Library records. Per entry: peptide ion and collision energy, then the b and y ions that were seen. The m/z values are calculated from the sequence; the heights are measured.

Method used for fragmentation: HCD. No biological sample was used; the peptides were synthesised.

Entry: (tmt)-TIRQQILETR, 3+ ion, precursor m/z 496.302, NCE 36
175.119 78 y1
259.650 1 y4++
276.167 100 y2
300.705 16 b3++
331.218 10 b1
364.734 7 b4++
405.209 13 y3
428.764 18 b5++
444.302 15 b2
485.306 23 b6++
518.293 36 y4
522.301 1 y8++
541.848 31 b7++
578.844 5 y9++
600.403 4 b3
606.369 85 b8++
631.377 18 y5
656.893 11 b9++
728.462 1 b4
759.436 8 y6
856.520 2 b5
887.495 9 y7
969.604 2 b6
1082.688 2 b7

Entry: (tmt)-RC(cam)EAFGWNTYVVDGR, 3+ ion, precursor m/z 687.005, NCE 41
175.119 24 y1
232.140 100 y2
338.176 20 b3++
347.167 10 y3
373.694 5 b4++
446.236 17 y4
447.229 10 b5++
475.739 18 b6++
545.304 18 y5
568.779 14 b7++
625.801 43 b8++
675.345 6 b3
676.324 19 b9++
708.367 18 y6
746.382 5 b4
809.415 18 y7
893.450 4 b5
923.458 15 y8
950.472 21 b6
1250.594 4 b8

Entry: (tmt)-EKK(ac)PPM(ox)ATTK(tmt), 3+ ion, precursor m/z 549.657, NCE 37
329.210 41 b3++
376.276 59 y1
377.737 15 b4++
426.263 8 b5++
447.252 32 y6++
477.323 55 y2
487.308 54 b2
495.778 100 y7++
499.781 15 b6++
535.299 8 b7++
578.371 74 y3
649.408 85 y4
657.413 93 b3
796.444 9 y5
893.496 17 y6

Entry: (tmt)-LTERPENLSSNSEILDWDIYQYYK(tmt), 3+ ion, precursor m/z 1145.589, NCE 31
343.254 7 b1
376.276 26 y1
478.274 4 b6++
539.339 27 y2
573.345 4 b3
635.354 2 b9++
702.402 36 y3
729.446 2 b4
735.891 4 b11++
779.407 4 b12++
830.461 31 y4
843.928 42 b13++
900.470 41 b14++
957.013 31 b15++
993.524 50 y5
1014.526 100 b16++
1069.584 3 b7
1083.533 3 y15++
1106.608 25 y6
1107.566 21 b17++
1165.079 73 b18++
1221.635 43 y7
1303.153 14 b20++
1407.715 23 y8
1448.714 5 b22++
1522.742 14 y9
1635.826 7 y10
1686.850 4 b13